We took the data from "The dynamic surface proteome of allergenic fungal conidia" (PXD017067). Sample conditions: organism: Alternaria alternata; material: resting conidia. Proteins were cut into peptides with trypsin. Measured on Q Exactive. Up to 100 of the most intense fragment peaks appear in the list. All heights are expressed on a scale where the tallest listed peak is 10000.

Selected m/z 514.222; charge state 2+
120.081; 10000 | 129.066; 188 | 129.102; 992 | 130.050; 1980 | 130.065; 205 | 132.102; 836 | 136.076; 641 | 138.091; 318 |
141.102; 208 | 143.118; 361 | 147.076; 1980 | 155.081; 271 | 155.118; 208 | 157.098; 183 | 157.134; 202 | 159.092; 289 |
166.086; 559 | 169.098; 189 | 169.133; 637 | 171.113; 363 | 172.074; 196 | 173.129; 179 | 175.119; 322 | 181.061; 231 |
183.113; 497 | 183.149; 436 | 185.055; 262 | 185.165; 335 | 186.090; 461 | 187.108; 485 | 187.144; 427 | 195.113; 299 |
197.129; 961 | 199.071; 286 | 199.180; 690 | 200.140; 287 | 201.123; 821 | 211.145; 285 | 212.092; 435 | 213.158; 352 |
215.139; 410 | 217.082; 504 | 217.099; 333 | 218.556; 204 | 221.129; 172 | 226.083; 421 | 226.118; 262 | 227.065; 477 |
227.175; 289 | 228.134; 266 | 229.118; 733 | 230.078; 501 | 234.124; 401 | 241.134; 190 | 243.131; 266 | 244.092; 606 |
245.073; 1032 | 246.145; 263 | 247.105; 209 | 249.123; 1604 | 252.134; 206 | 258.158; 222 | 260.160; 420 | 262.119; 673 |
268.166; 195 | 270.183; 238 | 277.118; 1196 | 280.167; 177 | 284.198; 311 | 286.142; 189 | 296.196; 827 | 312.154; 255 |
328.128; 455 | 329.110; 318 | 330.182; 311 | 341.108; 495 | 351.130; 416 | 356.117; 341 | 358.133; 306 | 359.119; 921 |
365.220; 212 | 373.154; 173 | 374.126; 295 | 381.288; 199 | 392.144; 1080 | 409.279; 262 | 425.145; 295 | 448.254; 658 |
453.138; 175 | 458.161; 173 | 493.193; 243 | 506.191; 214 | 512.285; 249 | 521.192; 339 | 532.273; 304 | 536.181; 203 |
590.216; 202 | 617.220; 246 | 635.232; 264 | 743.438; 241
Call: FEDENFNL (prob. 0.75)
Fragment matches:
F immonium: 120.08
a2: 249.12
b2: 277.12
b3: 392.14
internal DEN: 359.12
y1: 132.10
y2-NH3: 229.12
internal DEN-H2O: 341.11
b4: 521.19
y2-H2O: 228.13
b5: 635.23
y2: 246.15
b5-H2O: 617.22
a4: 493.19
internal DENF: 506.19